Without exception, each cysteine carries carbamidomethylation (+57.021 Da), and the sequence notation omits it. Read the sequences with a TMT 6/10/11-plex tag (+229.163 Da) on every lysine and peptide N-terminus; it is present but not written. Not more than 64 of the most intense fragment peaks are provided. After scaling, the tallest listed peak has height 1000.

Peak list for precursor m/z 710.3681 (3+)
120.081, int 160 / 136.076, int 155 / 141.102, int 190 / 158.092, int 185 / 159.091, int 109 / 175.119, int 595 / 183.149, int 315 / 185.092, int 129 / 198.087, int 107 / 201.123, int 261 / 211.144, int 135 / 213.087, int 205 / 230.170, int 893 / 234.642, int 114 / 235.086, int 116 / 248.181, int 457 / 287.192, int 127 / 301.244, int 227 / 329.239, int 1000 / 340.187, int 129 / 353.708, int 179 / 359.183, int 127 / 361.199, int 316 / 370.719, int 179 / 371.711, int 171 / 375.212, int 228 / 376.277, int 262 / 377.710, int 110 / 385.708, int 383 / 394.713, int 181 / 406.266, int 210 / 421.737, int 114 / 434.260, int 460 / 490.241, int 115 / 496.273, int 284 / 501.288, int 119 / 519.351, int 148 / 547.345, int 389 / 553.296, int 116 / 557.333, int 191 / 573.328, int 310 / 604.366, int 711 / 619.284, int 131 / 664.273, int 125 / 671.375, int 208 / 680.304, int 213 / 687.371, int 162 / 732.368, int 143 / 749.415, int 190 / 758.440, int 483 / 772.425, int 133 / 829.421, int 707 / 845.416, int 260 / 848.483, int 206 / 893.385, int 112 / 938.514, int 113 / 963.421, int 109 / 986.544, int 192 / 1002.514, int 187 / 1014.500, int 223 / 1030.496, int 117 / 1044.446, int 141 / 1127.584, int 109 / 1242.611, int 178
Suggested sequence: VPM[Oxidation]NTVDLGQPIEEWR
Certainty: near certain, 99%
PTMs: oxidation on M3
Molecular formula: C91[13C]4H150N23[15N]O29S
Theoretical neutral mass: 2128.0826 Da
Mass error: -0.1 ppm
Protein: Synaptotagmin-2 (Syt2, P29101)
Protein's organism: Rattus norvegicus
Precursor neutral mass: 2128.082 Da
Fragment annotation: b1 = 329.239, whole tag = 230.170, y6 = 829.421, y1 = 175.119, y2 = 361.199, b3 = 573.328, a1 = 301.244, y8 = 1014.500, b7 = 1002.514, y1-NH3 = 158.092, y10 = 1242.611, b4 = 687.371, y5 = 732.368, y4 = 619.284, internal PIE = 340.187, y3 = 490.241, b7-CH4SO = 938.514, Imm-W = 159.091, y9 = 1127.584

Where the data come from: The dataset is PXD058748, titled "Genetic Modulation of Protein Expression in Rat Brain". Sample organism: Rattus norvegicus. The enzyme used for digestion was trypsin. Setup: Orbitrap Fusion, HCD.